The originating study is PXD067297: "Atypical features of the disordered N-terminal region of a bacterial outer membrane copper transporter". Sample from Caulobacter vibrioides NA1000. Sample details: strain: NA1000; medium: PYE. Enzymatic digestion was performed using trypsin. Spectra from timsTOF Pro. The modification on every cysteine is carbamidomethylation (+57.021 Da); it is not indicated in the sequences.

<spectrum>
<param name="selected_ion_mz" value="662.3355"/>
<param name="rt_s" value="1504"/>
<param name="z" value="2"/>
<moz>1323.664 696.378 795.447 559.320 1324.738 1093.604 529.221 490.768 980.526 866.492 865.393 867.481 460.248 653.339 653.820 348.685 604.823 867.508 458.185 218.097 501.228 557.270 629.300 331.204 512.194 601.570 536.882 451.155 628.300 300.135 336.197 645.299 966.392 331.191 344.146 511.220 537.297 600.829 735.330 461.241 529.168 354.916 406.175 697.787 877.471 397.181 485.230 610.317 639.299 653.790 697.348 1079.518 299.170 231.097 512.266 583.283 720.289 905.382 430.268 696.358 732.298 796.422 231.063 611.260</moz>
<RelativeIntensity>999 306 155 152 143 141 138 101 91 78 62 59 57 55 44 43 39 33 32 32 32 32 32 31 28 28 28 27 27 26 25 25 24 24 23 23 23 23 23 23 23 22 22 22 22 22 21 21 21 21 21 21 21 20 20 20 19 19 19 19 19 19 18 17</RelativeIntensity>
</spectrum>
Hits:
1) DDLNAVHVEGVR (prob. 0.99)
Modified residues: none
Molecular formula: C55H90N18O20
Calculated monoisotopic mass: 1322.6579 Da
Precursor error: -1.1 ppm
Explained intensity: 69%
Protein: NADH-ubiquinone oxidoreductase (CCNA_02993, A0A0H3CBZ3)
Position in protein: 82-93
Measured neutral mass: 1322.656 Da
Peak assignments: y3 331.20, y4 460.25, y5 559.32, y6 696.38, y7 795.45, y8 866.49, y9 980.53, y9++ 490.77, y10 1093.60, y11++ 604.82, b2 231.06, b3 344.15, b4 458.19, b5 529.22, b6 628.30, b5-H2O 511.22, b5-NH3 512.19, b6-NH3 611.26, a5 501.23, parent-H2O++ 653.34, parent-NH3++ 653.82, parent 1323.66, LNA internal 299.17